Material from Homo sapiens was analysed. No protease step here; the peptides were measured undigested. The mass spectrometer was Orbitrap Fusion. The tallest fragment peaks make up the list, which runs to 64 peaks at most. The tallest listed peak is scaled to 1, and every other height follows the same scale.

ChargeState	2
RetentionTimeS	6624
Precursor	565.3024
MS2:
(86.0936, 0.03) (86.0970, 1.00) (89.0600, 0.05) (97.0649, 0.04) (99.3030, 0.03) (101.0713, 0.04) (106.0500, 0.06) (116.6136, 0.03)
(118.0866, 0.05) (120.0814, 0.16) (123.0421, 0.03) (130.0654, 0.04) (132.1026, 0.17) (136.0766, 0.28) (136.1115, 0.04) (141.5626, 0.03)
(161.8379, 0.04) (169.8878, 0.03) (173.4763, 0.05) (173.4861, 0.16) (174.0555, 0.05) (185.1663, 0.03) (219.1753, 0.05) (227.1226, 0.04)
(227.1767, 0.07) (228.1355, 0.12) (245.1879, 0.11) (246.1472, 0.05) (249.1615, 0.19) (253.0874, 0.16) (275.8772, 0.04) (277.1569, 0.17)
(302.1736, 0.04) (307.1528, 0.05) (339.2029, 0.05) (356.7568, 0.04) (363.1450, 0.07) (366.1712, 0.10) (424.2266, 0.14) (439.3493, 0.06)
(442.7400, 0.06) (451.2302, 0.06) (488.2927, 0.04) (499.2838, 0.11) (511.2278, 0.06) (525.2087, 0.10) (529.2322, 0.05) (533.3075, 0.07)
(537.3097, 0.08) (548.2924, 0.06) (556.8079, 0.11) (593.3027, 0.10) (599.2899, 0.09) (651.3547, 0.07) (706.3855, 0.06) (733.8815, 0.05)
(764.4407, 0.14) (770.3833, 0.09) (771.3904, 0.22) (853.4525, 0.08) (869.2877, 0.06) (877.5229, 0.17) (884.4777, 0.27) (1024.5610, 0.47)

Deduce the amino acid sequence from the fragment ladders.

Neutral mass 1128.590 Da (precursor m/z 565.3024, 2+).

We read the y series from the C-terminus, starting from water plus a proton (19.018):
y1 106.0500: +87.0322 = S
y2 253.0874: +147.0374 = M(+15.99)
y3 366.1712: +113.0838 = L/I
y ion 593.3027: +227.1315 = a gap, perhaps A + R, or L/I + N, or Q + V
y ion 706.3855: +113.0828 = L/I
y ion 853.4525: +147.0670 = F
What remains between the final y ion and the whole peptide (MH+)? 276.15 = a gap, perhaps L/I + Y

The b-ion series, read from the N-terminus, with a start of 1.007 (one proton):
b2 277.1569: +276.1496 = a gap, perhaps L/I + Y
b3 424.2266: +147.0697 = F
b4 537.3097: +113.0831 = L/I
b ion 651.3547: +114.0450 = maybe N, or G + G
b ion 764.4407: +113.0860 = L/I
b ion 877.5229: +113.0822 = L/I
b ion 1024.5610: +147.0381 = M(+15.99)
Last b ion to whole peptide (MH+, less water): 87.03 = S

Combined: {276.1496}FL{114.0450}LLM(+15.99)S. These steps give only the mass of each gap. Read L as L or I.

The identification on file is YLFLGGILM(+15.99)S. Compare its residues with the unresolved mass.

The gap of 276.1496 is YL, calculated 276.147.
The gap of 114.0450 is GG, calculated 114.043.
Calculated mass 1128.589 Da; observed 1128.590 Da.

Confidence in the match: very high
Identified fragments: 106.0500 y1+ +S, 253.0874 y2+ +M(+15.99), 366.1712 y3+ +L, 593.3027 y6+ +GGI, 706.3855 y7+ +L, 853.4525 y8+ +F, 277.1569 b2+ +YL, 424.2266 b3+ +F, 537.3097 b4+ +L, 651.3547 b6+ +GG, 764.4407 b7+ +I, 877.5229 b8+ +L, 1024.5610 b9+ +M(+15.99), 302.1736 y3-CH4SO+, 249.1615 a2+, 533.3075 parent-CH4SO++, 227.1767 IL internal, 228.1355 LGG internal, 86.0970 immonium L/I, 120.0814 immonium F, 136.0766 immonium Y